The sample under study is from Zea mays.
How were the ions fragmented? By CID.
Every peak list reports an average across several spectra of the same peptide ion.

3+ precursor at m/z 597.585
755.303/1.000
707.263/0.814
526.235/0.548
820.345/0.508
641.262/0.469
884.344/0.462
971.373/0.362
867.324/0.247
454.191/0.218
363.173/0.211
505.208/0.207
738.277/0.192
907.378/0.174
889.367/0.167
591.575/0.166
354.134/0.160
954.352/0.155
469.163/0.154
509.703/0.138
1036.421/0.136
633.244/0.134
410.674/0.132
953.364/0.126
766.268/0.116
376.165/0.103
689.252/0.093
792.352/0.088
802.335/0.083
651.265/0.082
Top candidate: THHESDLSENDYGMR
Est. probability: 99%
Theoretical neutral mass: 1789.7326 Da | Intensity explained: 97% | Order not fixed by the main ion series: T1-H3, S5-D6, G13-R15
Ions assigned:
363.17: y3
526.24: y4
641.26: y5
755.30: y6
884.34: y7
971.37: y8
376.17: b3
505.21: b4
707.26: b6
354.13: b6++
820.35: b7
410.67: b7++
907.38: b8
454.19: b8++
1036.42: b9
633.24: b11++
738.28: y6-NH3
867.32: y7-NH3
953.36: y8-H2O
954.35: y8-NH3
689.25: b6-H2O
802.34: b7-H2O
889.37: b8-H2O
509.70: b9-H2O++
792.35: a7
591.58: prec-H2O+++
469.16: int(HESD)